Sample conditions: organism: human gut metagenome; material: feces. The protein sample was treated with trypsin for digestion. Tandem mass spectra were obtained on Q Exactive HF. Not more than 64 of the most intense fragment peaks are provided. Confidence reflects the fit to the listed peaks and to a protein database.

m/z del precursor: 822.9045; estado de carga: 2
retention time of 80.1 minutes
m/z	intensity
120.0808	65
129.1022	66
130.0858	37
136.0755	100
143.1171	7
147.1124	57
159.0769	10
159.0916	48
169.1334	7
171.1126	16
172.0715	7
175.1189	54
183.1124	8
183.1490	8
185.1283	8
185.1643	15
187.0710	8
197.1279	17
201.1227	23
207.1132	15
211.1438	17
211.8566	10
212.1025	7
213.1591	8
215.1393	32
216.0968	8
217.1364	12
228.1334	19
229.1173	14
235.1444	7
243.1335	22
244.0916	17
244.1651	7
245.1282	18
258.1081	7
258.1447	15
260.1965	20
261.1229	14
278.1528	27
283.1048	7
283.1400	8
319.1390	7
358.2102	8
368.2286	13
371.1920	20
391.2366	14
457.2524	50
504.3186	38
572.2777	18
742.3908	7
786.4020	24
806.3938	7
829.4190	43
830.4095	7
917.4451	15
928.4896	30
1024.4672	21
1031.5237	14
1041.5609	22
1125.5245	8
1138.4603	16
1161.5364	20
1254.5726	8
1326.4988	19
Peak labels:
y1 +K 147.1124
y2 +M 278.1528
y3 +L 391.2366
y8 1024.4672
y9 +H 1161.5364
b2 +LE 243.1335
b3 +Q 371.1920
b9 1125.5245
b10 +E 1254.5726
y1-H2O 129.1022
y1-NH3 130.0858
y2-NH3 261.1229
a2 215.1393
F immonium 120.0808
Ranked matches:
  LEQLHNEFNELMK (prob. 99%)
Error: -2.0 ppm
Matched intensity: 32%
Bonds covered: 8 of 12
Measured neutral mass: 1643.794 Da
Residues whose order the peaks leave open: L1-E2, N6-N9